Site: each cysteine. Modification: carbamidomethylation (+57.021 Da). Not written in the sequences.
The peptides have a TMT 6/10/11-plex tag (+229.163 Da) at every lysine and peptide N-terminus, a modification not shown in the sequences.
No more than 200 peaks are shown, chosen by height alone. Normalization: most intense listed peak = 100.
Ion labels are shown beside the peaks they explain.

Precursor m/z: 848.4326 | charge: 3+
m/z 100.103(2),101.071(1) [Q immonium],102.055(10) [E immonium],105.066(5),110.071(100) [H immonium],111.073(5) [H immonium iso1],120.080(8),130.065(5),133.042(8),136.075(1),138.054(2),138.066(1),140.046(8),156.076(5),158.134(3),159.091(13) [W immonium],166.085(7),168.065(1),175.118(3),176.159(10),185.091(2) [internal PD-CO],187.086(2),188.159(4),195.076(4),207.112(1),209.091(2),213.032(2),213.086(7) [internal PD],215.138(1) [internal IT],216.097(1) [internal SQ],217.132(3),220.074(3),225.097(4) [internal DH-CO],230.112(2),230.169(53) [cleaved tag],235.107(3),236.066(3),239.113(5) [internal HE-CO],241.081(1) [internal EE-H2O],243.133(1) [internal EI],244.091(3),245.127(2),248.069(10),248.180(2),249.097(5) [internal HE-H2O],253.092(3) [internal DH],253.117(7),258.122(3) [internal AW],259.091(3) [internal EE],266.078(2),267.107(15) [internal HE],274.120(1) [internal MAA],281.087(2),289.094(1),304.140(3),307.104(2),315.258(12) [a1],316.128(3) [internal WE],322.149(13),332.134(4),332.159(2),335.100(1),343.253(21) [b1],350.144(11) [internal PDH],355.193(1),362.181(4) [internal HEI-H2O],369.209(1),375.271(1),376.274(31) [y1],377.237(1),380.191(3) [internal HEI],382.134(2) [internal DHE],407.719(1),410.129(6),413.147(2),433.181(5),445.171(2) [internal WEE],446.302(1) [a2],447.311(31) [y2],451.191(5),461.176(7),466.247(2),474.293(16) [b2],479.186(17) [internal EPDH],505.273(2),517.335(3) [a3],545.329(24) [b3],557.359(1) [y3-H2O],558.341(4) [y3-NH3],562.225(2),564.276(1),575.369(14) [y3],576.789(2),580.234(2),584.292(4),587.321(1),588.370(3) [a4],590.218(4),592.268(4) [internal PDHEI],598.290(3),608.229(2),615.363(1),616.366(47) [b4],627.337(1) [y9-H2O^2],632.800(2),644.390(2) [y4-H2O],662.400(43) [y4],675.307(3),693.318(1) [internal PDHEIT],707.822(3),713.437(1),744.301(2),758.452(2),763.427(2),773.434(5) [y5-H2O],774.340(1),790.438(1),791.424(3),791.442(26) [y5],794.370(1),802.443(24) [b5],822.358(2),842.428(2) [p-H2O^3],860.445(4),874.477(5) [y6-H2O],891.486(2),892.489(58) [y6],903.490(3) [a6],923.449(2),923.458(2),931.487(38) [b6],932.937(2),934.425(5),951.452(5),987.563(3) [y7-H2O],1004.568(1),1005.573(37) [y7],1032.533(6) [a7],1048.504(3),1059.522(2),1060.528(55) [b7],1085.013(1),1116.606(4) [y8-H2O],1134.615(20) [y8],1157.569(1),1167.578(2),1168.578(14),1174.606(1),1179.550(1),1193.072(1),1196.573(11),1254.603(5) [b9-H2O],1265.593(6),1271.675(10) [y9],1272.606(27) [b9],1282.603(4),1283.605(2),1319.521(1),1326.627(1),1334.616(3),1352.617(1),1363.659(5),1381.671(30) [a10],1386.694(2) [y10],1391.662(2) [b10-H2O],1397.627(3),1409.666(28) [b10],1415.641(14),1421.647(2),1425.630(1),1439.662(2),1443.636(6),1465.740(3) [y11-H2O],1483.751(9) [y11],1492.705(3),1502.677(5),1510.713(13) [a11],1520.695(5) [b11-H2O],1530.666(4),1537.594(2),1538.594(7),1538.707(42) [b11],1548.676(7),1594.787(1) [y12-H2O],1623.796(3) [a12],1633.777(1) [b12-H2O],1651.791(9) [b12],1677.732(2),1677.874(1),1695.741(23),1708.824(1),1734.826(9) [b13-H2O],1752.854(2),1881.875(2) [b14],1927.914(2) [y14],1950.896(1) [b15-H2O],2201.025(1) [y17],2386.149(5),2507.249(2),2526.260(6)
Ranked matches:
1. IMAAWEEPDHEITESQAK (prob. 99%)
Elemental formula: C106[13C]8H177N25[15N]2O36S
Monoisotopic mass: 2542.2779 Da
Mass error: -0.8 ppm
Cleavages seen: 17 of 17
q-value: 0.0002
Organism: Nematostella vectensis
Measured neutral mass: 2542.276 Da
Order not shown by the fragments: none

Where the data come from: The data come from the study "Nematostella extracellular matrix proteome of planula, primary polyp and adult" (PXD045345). Sample source (organism): Nematostella vectensis. Conditions of this sample: material: decellularized mesoglea (extracellular matrix). Protease used: trypsin. MS instrument: Q Exactive.